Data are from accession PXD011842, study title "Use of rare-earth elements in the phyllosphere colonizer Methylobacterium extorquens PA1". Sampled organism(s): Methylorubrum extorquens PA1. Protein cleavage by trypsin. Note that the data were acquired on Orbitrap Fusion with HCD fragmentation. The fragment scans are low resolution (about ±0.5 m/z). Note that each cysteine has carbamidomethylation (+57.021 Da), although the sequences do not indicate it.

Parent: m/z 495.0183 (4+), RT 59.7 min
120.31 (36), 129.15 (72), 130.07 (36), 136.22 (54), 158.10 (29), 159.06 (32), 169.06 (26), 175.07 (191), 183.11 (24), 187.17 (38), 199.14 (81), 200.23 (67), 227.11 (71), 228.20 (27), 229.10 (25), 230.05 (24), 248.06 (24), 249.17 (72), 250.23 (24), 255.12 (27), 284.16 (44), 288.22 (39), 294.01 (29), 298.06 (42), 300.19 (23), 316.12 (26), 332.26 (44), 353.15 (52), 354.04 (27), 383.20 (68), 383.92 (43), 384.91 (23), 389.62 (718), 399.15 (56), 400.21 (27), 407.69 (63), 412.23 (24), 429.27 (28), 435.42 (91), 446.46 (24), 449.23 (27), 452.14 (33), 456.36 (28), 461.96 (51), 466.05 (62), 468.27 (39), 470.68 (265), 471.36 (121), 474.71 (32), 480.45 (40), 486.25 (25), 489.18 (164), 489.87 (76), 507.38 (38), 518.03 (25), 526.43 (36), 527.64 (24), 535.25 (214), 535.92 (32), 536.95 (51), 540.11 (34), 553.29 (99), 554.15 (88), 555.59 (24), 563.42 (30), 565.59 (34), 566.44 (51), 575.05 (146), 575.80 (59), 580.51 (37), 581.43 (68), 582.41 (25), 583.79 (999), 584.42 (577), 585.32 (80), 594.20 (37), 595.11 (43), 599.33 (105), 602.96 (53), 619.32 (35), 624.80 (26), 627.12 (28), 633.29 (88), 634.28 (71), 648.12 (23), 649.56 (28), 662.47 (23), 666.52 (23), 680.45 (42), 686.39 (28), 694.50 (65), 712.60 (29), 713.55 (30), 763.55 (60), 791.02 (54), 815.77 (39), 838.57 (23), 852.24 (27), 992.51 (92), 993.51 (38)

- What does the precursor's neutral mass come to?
  1976.044 Da [(m/z − 1.00728) × 4].

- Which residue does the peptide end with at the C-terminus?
  Arginine, written R.

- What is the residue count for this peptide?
  19 residues in total.

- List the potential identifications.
  LGIIDSIVPEATGGAHRDR
Confidence in the match: very high, 99%
Other candidates: n/a

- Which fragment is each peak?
  175.07 -> y1, 435.42 -> y8++, 470.68 -> y9++, 535.25 -> y10++, 583.79 -> y11++, 389.62 -> y11+++, 633.29 -> y12++, 284.16 -> b3, 199.14 -> b4++, 599.33 -> b6, 575.05 -> y11-H2O++

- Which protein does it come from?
  Acetyl-coenzyme A carboxylase carboxyl transferase subunit alpha (accA, A0A1S1P006), residues 261 to 279.

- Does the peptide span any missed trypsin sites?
  Yes: after R17 (1 in all).

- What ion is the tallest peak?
  m/z 583.79 is y11++: the last 11 residues (PEATGGAHRDR), charge 2+.